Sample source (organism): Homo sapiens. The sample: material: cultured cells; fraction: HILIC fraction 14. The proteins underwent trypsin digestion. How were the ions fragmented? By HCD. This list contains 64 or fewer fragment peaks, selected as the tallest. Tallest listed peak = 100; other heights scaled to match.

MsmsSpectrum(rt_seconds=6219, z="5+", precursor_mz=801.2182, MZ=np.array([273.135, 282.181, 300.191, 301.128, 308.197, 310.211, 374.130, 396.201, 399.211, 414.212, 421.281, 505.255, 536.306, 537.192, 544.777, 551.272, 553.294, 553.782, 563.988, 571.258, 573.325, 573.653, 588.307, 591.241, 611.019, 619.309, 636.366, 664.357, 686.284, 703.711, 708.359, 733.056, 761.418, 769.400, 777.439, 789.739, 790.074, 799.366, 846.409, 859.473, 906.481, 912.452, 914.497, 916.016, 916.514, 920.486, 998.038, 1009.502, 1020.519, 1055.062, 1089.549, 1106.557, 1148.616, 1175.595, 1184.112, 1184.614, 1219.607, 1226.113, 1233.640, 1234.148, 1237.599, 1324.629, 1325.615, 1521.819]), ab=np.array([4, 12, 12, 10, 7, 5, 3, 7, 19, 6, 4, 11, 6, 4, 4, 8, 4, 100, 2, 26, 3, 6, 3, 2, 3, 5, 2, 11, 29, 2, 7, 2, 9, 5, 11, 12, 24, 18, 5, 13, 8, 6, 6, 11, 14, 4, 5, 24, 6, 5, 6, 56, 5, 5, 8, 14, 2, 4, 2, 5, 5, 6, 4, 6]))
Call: HYLHIIENKPLYPVIYDSNGVVLSMPPIIN[Deamidated]GDHSR
ID confidence: 99%
Modified residues: deamidation on N30
Chemical formula: C183H281N47O52S
Matched intensity: 89%
Bond coverage: 23 of 34
Observed mass: 4001.055 Da
Order not fixed by the main ion series: H1-Y2, P10-Y12, P13-V14, Y16-D17, S18-G20, V22-L23, G31-D32, H33-R35
Peak assignments:
* 399.211 = y3
* 571.258 = y5
* 686.284 = y6
* 799.366 = y7
* 912.452 = y8
* 1009.502 = y9
* 505.255 = y9²⁺
* 1106.557 = y10
* 553.782 = y10²⁺
* 1237.599 = y11
* 619.309 = y11²⁺
* 1324.629 = y12
* 301.128 = b2
* 414.212 = b3
* 551.272 = b4
* 664.357 = b5
* 777.439 = b6
* 906.481 = b7
* 1020.519 = b8
* 1148.616 = b9
* 1521.819 = b12
* 761.418 = b12²⁺
* 859.473 = b14²⁺
* 573.325 = b14³⁺
* 916.016 = b15²⁺
* 611.019 = b15³⁺
* 1055.062 = b17²⁺
* 703.711 = b17³⁺
* 1184.112 = b20²⁺
* 789.739 = b20³⁺
* 1233.640 = b21²⁺
* 544.777 = y10-H2O²⁺
* 396.201 = b3-H2O
* 1175.595 = b20-NH3²⁺
* 273.135 = a2
* 282.181 = internal VLS-H2O
* 300.191 = internal VLS
* 308.197 = internal PPI
* 310.211 = internal PVI
* 374.130 = internal DSNG
* 421.281 = internal PPII
* 536.306 = internal PPIIN[Deamidated]
* 790.074 = b20³⁺ 13C
* 916.514 = b15²⁺ 13C
* 1184.614 = b20²⁺ 13C
* 1234.148 = b21²⁺ 13C